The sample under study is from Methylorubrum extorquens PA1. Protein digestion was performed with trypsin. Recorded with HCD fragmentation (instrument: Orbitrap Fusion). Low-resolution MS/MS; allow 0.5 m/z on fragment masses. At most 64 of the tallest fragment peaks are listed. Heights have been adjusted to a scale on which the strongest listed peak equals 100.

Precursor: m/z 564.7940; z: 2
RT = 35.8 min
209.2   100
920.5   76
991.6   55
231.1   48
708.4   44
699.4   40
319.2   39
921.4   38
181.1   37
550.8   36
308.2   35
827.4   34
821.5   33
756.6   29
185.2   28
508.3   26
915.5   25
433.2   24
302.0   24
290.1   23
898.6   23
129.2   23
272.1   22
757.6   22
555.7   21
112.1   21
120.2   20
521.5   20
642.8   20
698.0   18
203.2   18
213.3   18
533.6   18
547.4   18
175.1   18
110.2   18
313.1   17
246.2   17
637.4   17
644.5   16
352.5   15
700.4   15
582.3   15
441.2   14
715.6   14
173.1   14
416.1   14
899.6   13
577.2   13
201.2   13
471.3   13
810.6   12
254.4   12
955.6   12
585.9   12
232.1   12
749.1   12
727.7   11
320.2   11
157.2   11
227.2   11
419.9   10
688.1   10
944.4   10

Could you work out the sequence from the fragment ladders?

Precursor m/z 564.7940 at 2+ works out to 1127.573 Da neutral mass.

Series: y; read from: C-terminus; start: water plus a proton (19.018):
y1 175.1: +156.1 = R
y? 508.3: +333.2 = a gap that may be F + W, or M(+15.99) + W (this step gives no order)
y? 637.4: +129.1 = E
y? 708.4: +71.0 = A
y? 821.5: +113.1 = L/I
y? 920.5: +99.0 = V
y? 991.6: +71.1 = A
How far from the last y ion to MH+? 137.0 = H

b ions read from the N-terminal end; the starting point is a proton (1.007):
b2 209.2: +208.2 = a gap that may be A + H (this step gives no order)
b3 308.2: +99.0 = V

So far the sequence reads HAVLAE{333.2}R, with masses in place of the unread parts. Mass does not tell L from I, so L stands for either.

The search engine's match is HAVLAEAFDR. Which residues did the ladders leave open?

Gap 333.2 -> AFD (333.132)
Calculated mass 1127.572 Da; observed 1127.573 Da.

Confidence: very strong, 99%
Marked peaks:
immonium F	120.2
y1-H2O+	157.2
y1+	175.1
a2+	181.1
b2+	209.2
y2+ or b3-H2O+	290.1
b3+	308.2
y5++	319.2
y4+	508.3
precursor-H2O++	555.7
y5+	637.4
y6+	708.4
y7+	821.5
y8+	920.5
y8+ M+1	921.4
y9+	991.6